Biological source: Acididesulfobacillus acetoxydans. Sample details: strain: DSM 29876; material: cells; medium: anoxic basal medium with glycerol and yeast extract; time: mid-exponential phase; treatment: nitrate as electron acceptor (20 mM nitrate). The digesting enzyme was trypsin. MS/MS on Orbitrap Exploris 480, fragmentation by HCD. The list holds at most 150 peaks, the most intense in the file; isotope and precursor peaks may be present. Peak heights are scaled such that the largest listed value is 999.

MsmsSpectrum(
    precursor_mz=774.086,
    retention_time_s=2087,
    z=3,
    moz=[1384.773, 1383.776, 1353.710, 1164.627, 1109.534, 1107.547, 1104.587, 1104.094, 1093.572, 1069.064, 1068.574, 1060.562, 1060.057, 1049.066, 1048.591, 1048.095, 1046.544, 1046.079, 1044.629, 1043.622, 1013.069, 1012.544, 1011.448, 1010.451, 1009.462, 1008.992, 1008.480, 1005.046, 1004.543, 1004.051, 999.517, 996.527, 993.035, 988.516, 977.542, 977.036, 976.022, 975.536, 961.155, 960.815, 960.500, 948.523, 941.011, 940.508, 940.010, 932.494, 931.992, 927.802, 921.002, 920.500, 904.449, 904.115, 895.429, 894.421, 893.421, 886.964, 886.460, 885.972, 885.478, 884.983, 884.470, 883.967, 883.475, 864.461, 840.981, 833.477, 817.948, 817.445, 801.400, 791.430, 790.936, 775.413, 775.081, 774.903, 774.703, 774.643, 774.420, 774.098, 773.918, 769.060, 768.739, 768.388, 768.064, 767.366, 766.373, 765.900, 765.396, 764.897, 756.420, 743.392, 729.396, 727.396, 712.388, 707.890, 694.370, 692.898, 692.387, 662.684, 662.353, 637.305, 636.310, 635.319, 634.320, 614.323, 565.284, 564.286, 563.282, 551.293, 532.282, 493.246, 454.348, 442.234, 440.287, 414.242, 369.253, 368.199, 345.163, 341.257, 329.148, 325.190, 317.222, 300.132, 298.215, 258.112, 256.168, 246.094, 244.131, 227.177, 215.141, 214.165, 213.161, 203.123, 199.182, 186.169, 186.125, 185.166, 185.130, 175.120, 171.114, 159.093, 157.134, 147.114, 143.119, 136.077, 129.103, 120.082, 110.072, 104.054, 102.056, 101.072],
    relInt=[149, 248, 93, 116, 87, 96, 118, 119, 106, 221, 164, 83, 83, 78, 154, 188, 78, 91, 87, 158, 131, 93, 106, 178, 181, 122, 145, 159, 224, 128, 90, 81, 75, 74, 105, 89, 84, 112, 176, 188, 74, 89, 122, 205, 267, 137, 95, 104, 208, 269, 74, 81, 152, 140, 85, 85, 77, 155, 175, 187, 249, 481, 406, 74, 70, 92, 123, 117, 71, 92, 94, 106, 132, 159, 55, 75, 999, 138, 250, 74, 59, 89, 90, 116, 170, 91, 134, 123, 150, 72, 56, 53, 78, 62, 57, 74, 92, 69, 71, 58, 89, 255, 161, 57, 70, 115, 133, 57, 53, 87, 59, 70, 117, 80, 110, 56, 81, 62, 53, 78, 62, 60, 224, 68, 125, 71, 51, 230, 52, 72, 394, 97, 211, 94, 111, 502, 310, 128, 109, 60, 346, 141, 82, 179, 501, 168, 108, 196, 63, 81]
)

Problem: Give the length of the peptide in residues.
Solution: Peptide length = 21 residues.

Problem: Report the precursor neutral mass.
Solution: 2319.236 Da, calculated as (m/z − 1.00728) × 3.

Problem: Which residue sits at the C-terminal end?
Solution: Lysine, i.e. K.

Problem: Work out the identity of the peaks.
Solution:
mz,ion
147.11,y1 +K
1093.57,y9
1353.71,y11 +FL
790.94,y13^2 +NL
883.48,y15^2 +GQ
940.01,y16^2 +L
975.54,y17^2 +A
1004.05,y18^2 +G
1068.57,y19^2 +E
1104.09,y20^2 +A
185.13,b2 +LA
442.23,b5 +EGA
129.10,y1-18
1060.06,y19-17^2
157.13,a2
414.24,a5
101.07,immonium Q
102.06,immonium E
120.08,immonium F
940.51,y16^2 isotope
941.01,y16^2 2nd isotope
1060.56,y19-17^2 isotope
1104.59,y20^2 isotope

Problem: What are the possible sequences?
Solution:
  LAEGALGQNLFLFDREGLTQK (99%)
Likely co-fragmented peptide: LLAALAAEGKPQDPLFQQIVAK (3+, m/z 774.45): b2 227.18, b3 298.22, y3 317.22, b4 369.25, y12 1383.78